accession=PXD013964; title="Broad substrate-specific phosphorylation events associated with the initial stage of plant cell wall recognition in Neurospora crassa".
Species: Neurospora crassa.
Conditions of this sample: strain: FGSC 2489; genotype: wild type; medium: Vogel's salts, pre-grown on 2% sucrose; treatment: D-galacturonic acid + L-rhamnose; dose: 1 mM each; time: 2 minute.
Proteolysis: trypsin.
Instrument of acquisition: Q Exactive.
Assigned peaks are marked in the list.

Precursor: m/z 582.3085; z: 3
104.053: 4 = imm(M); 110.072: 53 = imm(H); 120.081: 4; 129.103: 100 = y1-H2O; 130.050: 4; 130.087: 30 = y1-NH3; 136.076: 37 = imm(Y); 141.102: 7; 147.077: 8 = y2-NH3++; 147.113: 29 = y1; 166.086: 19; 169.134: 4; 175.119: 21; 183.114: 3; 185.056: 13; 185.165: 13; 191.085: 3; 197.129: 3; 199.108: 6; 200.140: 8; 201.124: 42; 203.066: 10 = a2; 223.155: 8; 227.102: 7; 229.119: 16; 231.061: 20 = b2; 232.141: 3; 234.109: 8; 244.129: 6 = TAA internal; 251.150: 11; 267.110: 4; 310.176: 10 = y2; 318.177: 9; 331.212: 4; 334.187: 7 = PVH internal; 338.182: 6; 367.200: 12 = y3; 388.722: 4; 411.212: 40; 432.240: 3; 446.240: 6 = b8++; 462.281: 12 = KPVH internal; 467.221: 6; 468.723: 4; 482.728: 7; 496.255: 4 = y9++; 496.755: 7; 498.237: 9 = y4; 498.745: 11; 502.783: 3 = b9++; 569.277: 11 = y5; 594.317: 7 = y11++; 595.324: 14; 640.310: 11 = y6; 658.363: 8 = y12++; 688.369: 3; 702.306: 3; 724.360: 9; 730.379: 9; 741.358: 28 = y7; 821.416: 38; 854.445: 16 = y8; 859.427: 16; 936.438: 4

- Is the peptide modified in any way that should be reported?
  No modification to report.

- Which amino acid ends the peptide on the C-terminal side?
  Lysine [K].

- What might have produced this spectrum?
  DDAKKPVHLTAAMGYK, very strong, 99%